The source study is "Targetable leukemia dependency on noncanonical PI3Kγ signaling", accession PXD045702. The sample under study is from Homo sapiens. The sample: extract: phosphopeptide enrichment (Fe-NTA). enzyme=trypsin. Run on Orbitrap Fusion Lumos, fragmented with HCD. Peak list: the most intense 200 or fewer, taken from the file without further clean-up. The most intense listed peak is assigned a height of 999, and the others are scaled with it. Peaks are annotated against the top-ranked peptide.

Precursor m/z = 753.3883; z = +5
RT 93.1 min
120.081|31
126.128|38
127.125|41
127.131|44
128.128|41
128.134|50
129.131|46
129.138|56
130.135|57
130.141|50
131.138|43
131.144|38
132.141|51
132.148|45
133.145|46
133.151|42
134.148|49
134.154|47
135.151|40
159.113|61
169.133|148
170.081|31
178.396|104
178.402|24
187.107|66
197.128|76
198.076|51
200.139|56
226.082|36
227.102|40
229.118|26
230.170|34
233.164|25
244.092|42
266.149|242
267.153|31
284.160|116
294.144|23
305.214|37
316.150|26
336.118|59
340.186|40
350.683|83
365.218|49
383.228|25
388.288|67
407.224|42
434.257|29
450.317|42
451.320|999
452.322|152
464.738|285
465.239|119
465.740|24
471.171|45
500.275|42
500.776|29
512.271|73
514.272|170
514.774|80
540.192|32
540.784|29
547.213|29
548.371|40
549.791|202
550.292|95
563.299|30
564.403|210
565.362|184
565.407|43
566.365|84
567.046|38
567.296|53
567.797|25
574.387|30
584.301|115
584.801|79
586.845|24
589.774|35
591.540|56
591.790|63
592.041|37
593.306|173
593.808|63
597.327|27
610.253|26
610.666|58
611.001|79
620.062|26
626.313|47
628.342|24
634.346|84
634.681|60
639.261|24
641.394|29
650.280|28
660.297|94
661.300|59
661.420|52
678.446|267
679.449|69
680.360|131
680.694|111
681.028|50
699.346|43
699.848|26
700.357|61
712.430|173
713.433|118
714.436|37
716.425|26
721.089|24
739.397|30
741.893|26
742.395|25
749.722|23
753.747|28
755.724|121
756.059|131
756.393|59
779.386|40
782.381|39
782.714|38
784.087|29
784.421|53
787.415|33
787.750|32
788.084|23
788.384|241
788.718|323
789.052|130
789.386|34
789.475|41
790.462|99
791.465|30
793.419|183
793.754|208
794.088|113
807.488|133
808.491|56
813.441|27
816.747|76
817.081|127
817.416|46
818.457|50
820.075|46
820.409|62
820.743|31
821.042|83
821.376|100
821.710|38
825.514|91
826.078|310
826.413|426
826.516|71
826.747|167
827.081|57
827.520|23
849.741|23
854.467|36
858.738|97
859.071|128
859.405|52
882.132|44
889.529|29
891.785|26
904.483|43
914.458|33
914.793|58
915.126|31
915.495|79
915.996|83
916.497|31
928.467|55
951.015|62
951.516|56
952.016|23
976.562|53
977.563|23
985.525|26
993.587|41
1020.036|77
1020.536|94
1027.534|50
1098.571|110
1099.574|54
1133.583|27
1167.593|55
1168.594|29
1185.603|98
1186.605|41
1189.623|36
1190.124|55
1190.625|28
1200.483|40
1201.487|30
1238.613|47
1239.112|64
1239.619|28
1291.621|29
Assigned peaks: 451.320 -> y1 +K(tmtpro), 564.403 -> y2 +I, 678.446 -> y3 +N, 807.488 -> y4 +E, 993.587 -> y6 +SV, 716.425 -> y10++, 434.257 -> b1 +(tmtpro)-E, 563.299 -> b2 +E, 700.357 -> b3 +H, 350.683 -> b3++, 813.441 -> b4 +L, 407.224 -> b4++, 928.467 -> b5 +D, 464.738 -> b5++, 1027.534 -> b6 +V, 514.272 -> b6++, 1098.571 -> b7 +A, 549.791 -> b7++, 1185.603 -> b8 +S, 593.306 -> b8++, 699.346 -> b10++ +PD, 915.495 -> b11++ +K(tmtpro), 610.666 -> b11+++, 951.015 -> b12++ +A, 634.346 -> b12+++, 821.042 -> b16+++, 858.738 -> b17+++ +L, 661.420 -> y3-NH3, 789.475 -> y4-H2O, 790.462 -> y4-NH3, 889.529 -> y5-NH3, 976.562 -> y6-NH3, 586.845 -> y8-NH3++, 540.784 -> b7-H2O++, 1167.593 -> b8-H2O, 584.301 -> b8-H2O++, 985.525 -> b13-H3PO4++, 1238.613 -> b17-H3PO4++, 159.113 -> VS-CO internal, 169.133 -> PV-CO internal, 187.107 -> VS internal, 197.128 -> PV internal, 226.082 -> EN-H2O internal, 227.102 -> PE internal, 229.118 -> LD internal, 244.092 -> EN internal, 266.149 -> PVS-H2O internal, 284.160 -> PVS internal, 316.150 -> SVE internal, 340.186 -> PEL internal, 383.228 -> PVSV internal, 512.271 -> PVSVE internal, 626.313 -> PVSVEN internal, 305.214 -> whole tag, 126.128 -> reporter, 127.125 -> reporter, 127.131 -> reporter, 128.128 -> reporter, 128.134 -> reporter, 129.131 -> reporter, 129.138 -> reporter, 130.135 -> reporter, 130.141 -> reporter, 131.138 -> reporter, 131.144 -> reporter, 132.141 -> reporter, 132.148 -> reporter, 133.145 -> reporter, 133.151 -> reporter, 134.148 -> reporter, 134.154 -> reporter, 135.151 -> reporter, 267.153 -> PVS-H2O internal M+1, 452.322 -> y1 M+1, 465.239 -> b5++ M+1, 465.740 -> b5++ M+2, 514.774 -> b6++ M+1, 550.292 -> b7++ M+1, 565.407 -> y2 M+1, 584.801 -> b8-H2O++ M+1, 593.808 -> b8++ M+1, 611.001 -> b11+++ M+1, 634.681 -> b12+++ M+1, 679.449 -> y3 M+1, 699.848 -> b10++ M+1, 791.465 -> y4-NH3 M+1, 808.491 -> y4 M+1, 821.376 -> b16+++ M+1, 821.710 -> b16+++ M+2, 859.071 -> b17+++ M+1, 859.405 -> b17+++ M+2, 915.996 -> b11++ M+1, 916.497 -> b11++ M+2, 951.516 -> b12++ M+1, 952.016 -> b12++ M+2, 977.563 -> y6-NH3 M+1, 1099.574 -> b7 M+1, 1168.594 -> b8-H2O M+1, 1186.605 -> b8 M+1, 1239.112 -> b17-H3PO4++ M+1, 1239.619 -> b17-H3PO4++ M+2
Rank 1: (tmtpro)-EEHLDVASPDK(tmtpro)AS(ph)S(ph)PELPVSVENIK(tmtpro) (prob. 0.98)
Theoretical neutral mass: 3761.8988 Da
Precursor mass error: +1.7 ppm
Share of listed intensity explained: 54%
Observed mass: 3761.905 Da
Order not fixed by the main ion series: P9-D10, S13-P15, P18-V19, S20-V21